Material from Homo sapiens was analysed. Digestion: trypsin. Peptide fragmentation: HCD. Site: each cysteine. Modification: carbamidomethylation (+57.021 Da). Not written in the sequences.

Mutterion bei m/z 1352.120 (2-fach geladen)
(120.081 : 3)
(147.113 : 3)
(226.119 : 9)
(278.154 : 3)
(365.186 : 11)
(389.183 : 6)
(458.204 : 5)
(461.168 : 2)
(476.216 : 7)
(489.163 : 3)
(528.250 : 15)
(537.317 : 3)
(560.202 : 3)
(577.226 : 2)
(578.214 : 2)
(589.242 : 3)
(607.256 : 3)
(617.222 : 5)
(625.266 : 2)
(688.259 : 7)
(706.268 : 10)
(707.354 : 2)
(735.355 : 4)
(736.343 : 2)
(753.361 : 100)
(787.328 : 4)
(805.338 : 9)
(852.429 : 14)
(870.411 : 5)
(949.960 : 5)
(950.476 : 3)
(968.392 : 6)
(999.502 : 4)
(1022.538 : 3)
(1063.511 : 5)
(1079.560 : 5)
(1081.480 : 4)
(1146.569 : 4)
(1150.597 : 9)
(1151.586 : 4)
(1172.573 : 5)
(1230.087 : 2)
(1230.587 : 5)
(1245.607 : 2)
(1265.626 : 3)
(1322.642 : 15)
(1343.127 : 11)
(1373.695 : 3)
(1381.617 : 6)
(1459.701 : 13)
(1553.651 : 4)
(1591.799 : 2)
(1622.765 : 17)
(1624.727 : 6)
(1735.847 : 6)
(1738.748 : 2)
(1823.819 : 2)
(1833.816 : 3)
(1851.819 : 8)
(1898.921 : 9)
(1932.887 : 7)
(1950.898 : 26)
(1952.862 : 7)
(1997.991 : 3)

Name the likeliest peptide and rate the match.
- EDDFAGAVYIYHGDAGGIVPQYSMK (almost certain, 99%)

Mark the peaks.
147.113 is y1 +K | 278.154 is y2 +M | 365.186 is y3 +S | 528.250 is y4 +Y | 753.361 is y6 +PQ | 852.429 is y7 +V | 1022.538 is y9 +GI | 1079.560 is y10 +G | 1150.597 is y11 +A | 1265.626 is y12 +D | 1322.642 is y13 +G | 1459.701 is y14 +H | 1622.765 is y15 +Y | 1735.847 is y16 +I | 1898.921 is y17 +Y | 949.960 is y17++ | 1997.991 is y18 +V | 999.502 is y18++ | 1063.511 is y20++ +GA | 1172.573 is y22++ +FA | 1230.087 is y23++ +D | 578.214 is b5 | 706.268 is b7 +GA | 805.338 is b8 +V | 968.392 is b9 +Y | 1081.480 is b10 +I | 1381.617 is b12 +YH | 1553.651 is b14 +GD | 1738.748 is b17 +AGG | 1851.819 is b18 +I | 1950.898 is b19 +V | 735.355 is y6-H2O | 736.343 is y6-NH3 | 489.163 is b4-H2O | 560.202 is b5-H2O | 617.222 is b6-H2O | 688.259 is b7-H2O | 787.328 is b8-H2O | 1833.816 is b18-H2O | 1932.887 is b19-H2O | 1823.819 is a18 | 1343.127 is prec-H2O++ | 226.119 is internal-PQ | 389.183 is internal-PQY | 476.216 is internal-PQYS | 607.256 is internal-PQYSM | 120.081 is imm. F | 1230.587 is y23++ isotope

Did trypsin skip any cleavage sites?
No missed cleavages.

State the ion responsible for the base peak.
The peak at m/z 753.361 is y6: the last 6 residues (PQYSMK), charge 1+.

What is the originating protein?
Integrin alpha-9 (ITGA9, Q13797), residues 389 to 413.